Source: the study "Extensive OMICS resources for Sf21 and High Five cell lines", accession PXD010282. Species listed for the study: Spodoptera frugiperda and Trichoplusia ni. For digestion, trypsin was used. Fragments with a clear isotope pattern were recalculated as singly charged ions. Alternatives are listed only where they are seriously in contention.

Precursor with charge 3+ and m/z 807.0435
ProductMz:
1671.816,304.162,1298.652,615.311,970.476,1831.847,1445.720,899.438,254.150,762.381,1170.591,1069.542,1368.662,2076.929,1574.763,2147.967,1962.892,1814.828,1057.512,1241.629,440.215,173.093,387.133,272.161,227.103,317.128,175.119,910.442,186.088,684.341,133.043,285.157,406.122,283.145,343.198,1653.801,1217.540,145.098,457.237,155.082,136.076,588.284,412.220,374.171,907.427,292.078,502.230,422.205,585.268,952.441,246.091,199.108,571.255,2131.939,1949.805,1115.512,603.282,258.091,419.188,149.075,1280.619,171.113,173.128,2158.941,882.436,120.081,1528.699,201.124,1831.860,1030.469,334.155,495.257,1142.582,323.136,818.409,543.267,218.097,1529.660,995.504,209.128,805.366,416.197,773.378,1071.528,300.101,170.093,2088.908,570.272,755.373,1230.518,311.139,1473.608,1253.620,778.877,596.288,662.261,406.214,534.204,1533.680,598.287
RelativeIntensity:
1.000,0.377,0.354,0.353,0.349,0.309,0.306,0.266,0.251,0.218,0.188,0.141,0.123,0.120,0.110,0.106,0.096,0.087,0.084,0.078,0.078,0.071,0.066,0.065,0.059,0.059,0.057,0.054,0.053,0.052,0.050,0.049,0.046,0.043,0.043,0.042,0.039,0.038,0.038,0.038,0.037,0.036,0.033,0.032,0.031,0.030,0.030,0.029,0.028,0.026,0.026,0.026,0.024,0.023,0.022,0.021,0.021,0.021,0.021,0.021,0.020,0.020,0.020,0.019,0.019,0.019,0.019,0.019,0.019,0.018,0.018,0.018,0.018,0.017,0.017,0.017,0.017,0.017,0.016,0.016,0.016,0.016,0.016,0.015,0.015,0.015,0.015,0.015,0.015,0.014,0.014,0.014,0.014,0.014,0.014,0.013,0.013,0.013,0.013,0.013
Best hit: ATVANMC(cam)PEFGATVAHFPVDER, probability 99%
Formula: C105H159N29O33S2
Theoretical neutral mass: 2418.1097 Da
Mass error: -0.4 ppm
Intensity explained: 85%
Bonds covered: 19 of 21
Observed mass: 2418.109 Da
Order not shown by the fragments: A1-T2, P18-V19
Marked peaks:
175.119,y1
304.162,y2
419.188,y3
615.311,y5
762.381,y6
899.438,y7
970.476,y8
1069.542,y9
1170.591,y10
1241.629,y11
1298.652,y12
1445.720,y13
1574.763,y14
1671.816,y15
1831.847,y16
1962.892,y17
2076.929,y18
2147.967,y19
173.093,b2
272.161,b3
343.198,b4
457.237,b5
588.284,b6
598.287,y5-NH3
778.877,y14-H2O(2+)
1653.801,y15-H2O
1814.828,y16-NH3
907.427,y16-H2O(2+)
1115.512,y20-NH3(2+)
155.082,b2-H2O
254.150,b3-H2O
440.215,b5-NH3
570.272,b6-H2O
571.255,b6-NH3
145.098,a2
171.113,internal VA
173.128,internal TV-CO
186.088,internal AN
199.108,internal PE-CO
201.124,internal TV
218.097,internal NM-CO
227.103,internal PE
246.091,internal NM
258.091,internal C(cam)P
285.157,internal VAN
292.078,internal MC(cam)
317.128,internal ANM
374.171,internal PEF
387.133,internal C(cam)PE
406.122,internal NMC(cam)
416.197,internal VANM
502.230,internal PEFGA
534.204,internal C(cam)PEF
603.282,internal PEFGAT
120.081,imm. F
133.043,imm. C(cam)